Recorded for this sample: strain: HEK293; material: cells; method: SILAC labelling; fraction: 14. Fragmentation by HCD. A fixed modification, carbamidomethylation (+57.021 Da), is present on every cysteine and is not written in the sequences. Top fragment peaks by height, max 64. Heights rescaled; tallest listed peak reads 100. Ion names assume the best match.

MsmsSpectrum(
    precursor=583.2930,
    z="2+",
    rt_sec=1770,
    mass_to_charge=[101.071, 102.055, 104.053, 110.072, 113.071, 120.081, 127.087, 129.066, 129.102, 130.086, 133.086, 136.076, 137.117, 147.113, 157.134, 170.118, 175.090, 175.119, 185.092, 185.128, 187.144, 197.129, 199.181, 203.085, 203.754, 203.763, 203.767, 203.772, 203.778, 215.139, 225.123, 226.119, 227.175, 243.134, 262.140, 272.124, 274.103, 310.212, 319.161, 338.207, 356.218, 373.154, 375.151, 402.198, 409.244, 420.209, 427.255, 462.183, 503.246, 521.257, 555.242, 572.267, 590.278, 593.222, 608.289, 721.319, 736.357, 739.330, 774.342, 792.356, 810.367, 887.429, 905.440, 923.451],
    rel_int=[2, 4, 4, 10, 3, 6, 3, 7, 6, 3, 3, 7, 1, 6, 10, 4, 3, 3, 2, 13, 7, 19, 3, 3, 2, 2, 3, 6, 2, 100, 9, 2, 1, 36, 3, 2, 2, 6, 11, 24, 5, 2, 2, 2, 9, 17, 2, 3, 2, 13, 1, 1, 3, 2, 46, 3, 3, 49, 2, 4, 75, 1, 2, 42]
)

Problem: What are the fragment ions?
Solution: 147.11 = y1; 262.14 = y2; 319.16 = y3; 420.21 = y4; 521.26 = y5; 608.29 = y6; 739.33 = y7; 810.37 = y8; 923.45 = y9; 243.13 = b2; 356.22 = b3; 427.26 = b4; 129.10 = y1-H2O; 130.09 = y1-NH3; 402.20 = y4-H2O; 503.25 = y5-H2O; 590.28 = y6-H2O; 721.32 = y7-H2O; 792.36 = y8-H2O; 905.44 = y9-H2O; 225.12 = b2-H2O; 338.21 = b3-H2O; 409.24 = b4-H2O; 102.06 = a1; 215.14 = a2; 157.13 = internal IA-CO; 175.09 = internal AM-CO; 185.13 = internal IA; 199.18 = internal II-CO; 203.09 = internal AM; 227.18 = internal II; 274.10 = internal TGD; 375.15 = internal TTGD; 104.05 = immonium M

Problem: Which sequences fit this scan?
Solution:
- EIIAMSTTGDK, 99%